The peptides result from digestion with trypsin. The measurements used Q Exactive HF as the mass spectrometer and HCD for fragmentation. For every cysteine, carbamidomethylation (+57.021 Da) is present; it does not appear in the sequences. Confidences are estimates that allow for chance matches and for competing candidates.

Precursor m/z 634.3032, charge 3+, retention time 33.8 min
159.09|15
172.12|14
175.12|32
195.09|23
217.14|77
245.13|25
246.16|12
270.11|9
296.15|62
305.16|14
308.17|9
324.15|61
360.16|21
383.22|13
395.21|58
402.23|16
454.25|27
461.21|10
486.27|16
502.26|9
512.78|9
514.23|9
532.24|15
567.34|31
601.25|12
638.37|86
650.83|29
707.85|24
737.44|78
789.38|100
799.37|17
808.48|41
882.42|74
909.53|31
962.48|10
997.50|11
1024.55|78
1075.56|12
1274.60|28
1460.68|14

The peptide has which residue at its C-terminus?
R = arginine.

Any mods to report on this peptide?
No modification to report.

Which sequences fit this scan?
HWYNPAEVDLRTDER
P(correct): 99%

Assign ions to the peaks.
175.12 is y_1; 395.21 is y_6^2; 502.26 is y_8^2; 650.83 is y_11^2; 707.85 is y_12^2; 789.38 is y_13^2; 882.42 is y_14^2; 324.15 is b_2; 601.25 is b_4; 799.37 is b_13^2; 296.15 is a_2; 486.27 is DLRT internal; 159.09 is imm W

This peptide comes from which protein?
Leucine--tRNA ligase (leuS, Q0K707), residues 1070 to 1084.